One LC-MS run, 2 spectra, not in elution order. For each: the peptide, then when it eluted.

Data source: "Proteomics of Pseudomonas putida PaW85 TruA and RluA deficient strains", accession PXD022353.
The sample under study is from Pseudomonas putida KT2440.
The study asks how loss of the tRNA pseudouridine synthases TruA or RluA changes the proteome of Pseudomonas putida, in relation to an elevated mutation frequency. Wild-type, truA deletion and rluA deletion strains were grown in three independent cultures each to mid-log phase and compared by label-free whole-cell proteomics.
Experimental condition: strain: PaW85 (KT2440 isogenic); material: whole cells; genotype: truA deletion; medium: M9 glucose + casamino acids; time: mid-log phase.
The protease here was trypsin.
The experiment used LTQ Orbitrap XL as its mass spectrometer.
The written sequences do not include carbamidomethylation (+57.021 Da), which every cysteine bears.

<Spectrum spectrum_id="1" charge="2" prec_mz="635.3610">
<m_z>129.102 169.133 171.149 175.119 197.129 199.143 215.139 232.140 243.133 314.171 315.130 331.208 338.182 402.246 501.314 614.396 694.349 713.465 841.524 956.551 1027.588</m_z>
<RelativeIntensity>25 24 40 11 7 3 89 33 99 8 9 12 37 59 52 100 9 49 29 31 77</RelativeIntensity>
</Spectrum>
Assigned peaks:
* 175.119 = y1 +R
* 232.140 = y2 +G
* 331.208 = y3 +V
* 402.246 = y4 +A
* 501.314 = y5 +V
* 614.396 = y6 +L
* 713.465 = y7 +V
* 841.524 = y8 +Q
* 956.551 = y9 +D
* 1027.588 = y10 +A
* 243.133 = b2 +LE
* 314.171 = b3 +A
* 215.139 = a2
* 315.130 = int(ADQ)
Peptide: LEADQVLVAVGR (very high)
Elution time: 152.0 minutes

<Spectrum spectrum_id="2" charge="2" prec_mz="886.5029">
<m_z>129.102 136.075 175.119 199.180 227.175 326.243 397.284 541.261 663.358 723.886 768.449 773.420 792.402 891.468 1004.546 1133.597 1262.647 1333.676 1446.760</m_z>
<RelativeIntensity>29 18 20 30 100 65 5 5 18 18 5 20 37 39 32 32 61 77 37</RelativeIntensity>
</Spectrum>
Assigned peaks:
* 175.119 = y1 +R
* 663.358 = y5
* 792.402 = y6 +E
* 891.468 = y7 +V
* 1004.546 = y8 +L
* 1133.597 = y9 +E
* 1262.647 = y10 +E
* 1333.676 = y11 +A
* 1446.760 = y12 +L
* 723.886 = y12++
* 773.420 = y13++ +V
* 227.175 = b2 +LL
* 326.243 = b3 +V
* 768.449 = b7
* 199.180 = a2
Peptide: LLVLAEELVESCLKR (very high)
Elution time: 219.3 minutes